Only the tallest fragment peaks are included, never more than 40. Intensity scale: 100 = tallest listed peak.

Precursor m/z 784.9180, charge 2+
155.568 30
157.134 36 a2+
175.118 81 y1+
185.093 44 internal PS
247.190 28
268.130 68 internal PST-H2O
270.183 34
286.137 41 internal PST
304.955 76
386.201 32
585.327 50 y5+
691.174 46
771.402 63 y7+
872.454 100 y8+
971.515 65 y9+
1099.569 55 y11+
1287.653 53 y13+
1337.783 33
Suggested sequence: LAPSTGAVTGEPDVVR
Confidence: probable
Modifications: none
Formula: C67H113N19O24
Theoretical neutral mass: 1567.8206 Da
Precursor error: +0.5 ppm
Intensity explained: 70%
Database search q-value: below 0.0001
Neutral mass: 1567.821 Da
Order not fixed by the main ion series: L1-P3, S4-T5, G6-A7, G10-E11, P12-V15

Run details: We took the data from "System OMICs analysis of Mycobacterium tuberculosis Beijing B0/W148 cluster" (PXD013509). Sample: Mycobacterium tuberculosis. Sample details: material: cells; medium: Middlebrook 7H9 with OADC; extract: whole-cell lysate, in-gel trypsin digest. The proteins underwent trypsin digestion. Spectrometer: Q Exactive.